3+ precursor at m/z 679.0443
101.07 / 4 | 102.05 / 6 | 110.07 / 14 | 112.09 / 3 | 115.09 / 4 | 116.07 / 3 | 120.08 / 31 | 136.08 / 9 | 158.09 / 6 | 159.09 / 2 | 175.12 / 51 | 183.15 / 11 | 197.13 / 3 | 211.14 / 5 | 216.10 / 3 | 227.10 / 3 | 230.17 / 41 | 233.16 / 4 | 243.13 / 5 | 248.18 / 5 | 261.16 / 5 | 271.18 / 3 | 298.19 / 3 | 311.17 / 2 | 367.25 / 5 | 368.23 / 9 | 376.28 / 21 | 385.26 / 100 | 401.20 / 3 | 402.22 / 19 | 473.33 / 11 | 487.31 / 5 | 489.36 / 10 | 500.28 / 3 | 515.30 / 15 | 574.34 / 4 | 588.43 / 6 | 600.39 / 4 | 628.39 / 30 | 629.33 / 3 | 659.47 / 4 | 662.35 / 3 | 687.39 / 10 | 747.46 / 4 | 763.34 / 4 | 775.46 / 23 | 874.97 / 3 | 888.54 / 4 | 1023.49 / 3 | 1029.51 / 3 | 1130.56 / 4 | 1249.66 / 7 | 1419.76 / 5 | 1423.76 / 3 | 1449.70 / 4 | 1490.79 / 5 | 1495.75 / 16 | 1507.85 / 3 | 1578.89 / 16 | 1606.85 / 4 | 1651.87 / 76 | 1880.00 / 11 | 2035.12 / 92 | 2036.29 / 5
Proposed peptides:
  [TMT6plex]-GDLLFLTNFREDPIR: near certain, 99%
Mods: a TMT 6/10/11-plex tag on the N-terminus
Calculated mass: 2034.1101 Da
Bonds covered: 10 of 14
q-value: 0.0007
Source protein: Signal peptidase complex catalytic subunit SEC11C (SEC11C, Q9BY50)
Location: 76-90
Organism: Homo sapiens
Order not fixed by the main ion series: T7-R10, P13-I14
Labelled peaks: imm E (102.05) | imm R-NH3 (112.09) | imm F (120.08) | y1-NH3 (158.09) | y1 (175.12) | whole tag (230.17) | y2-NH3 (271.18) | y3-H2O (367.25) | y3-NH3 (368.23) | y3 (385.26) | b2 (402.22) | a3 (487.31) | y4 (500.28) | b3 (515.30) | a4 (600.39) | b4 (628.39) | y5 (629.33) | a5 (747.46) | b5 (775.46) | y14²⁺ (874.97) | b6 (888.54) | y8-NH3 (1029.51) | y9-NH3 (1130.56) | precursor (2035.12)

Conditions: Material from Homo sapiens was analysed. Experimental condition: material: esophageal biopsy; multiplexed: Barrett's esophagus, paired adjacent normal and non-Barrett's control biopsies. Cleavage enzyme: trypsin. MS used: Q Exactive HF-X. These are deconvoluted peaks, so an ion of higher charge, the precursor included, can appear at its 1+ m/z.